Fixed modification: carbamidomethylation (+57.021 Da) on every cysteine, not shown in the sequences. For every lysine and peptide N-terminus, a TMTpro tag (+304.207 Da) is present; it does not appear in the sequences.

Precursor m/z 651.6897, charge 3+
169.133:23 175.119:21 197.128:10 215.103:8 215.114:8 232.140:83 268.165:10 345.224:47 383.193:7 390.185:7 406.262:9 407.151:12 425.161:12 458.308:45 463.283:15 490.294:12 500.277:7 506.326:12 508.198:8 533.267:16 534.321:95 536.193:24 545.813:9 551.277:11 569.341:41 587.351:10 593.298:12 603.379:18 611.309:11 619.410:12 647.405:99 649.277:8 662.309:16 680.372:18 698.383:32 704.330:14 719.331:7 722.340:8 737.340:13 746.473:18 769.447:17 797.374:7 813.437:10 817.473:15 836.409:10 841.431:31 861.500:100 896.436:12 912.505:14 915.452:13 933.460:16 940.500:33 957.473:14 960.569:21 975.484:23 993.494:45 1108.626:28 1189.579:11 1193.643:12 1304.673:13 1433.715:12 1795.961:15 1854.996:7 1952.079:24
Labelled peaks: 175.119 = y1 +R | 232.140 = y2 +G | 345.224 = y3 +L | 458.308 = y4 +L | 587.351 = y5 +E | 797.374 = y7 +GE[Cation:Al] | 896.436 = y8 +V | 993.494 = y9 +P | 406.262 = b1 +T | 463.283 = b2 +G | 534.321 = b3 +A | 647.405 = b4 +I | 746.473 = b5 +V | 861.500 = b6 +D | 960.569 = b7 +V | 215.114 = y2-NH3 | 569.341 = y5-H2O | 722.340 = y6-H2O | 390.185 = y7-H2O++ | 975.484 = y9-H2O | 1189.579 = y11-H2O | 506.326 = a3 | 619.410 = a4 | 169.133 = int. VP-CO | 197.128 = int. VP | 215.103 = int. VD | 407.151 = int. PVGE[Cation:Al] | 536.193 = int. PVGE[Cation:Al]E | 649.277 = int. PVGE[Cation:Al]EL
ID: TGAIVDVPVGEELLGR plus an aluminium ion in place of three protons (+23.958 Da), site not determined [90%]
Source protein: ATP synthase subunit alpha (ATP5F1A, A0A9F2WLS9)
Residues: 134-149
Organism: Python bivittatus

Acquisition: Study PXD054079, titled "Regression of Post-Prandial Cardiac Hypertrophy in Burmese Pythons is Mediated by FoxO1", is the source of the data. The biological source of the sample is Python bivittatus. Experimental condition: material: heart ventricle tissue; mixed: pooled feeding timepoints (TMT multiplex). enzyme=trypsin. Note that the instrument was Q Exactive HF-X. Fragments with a clear isotope pattern were recalculated as singly charged ions.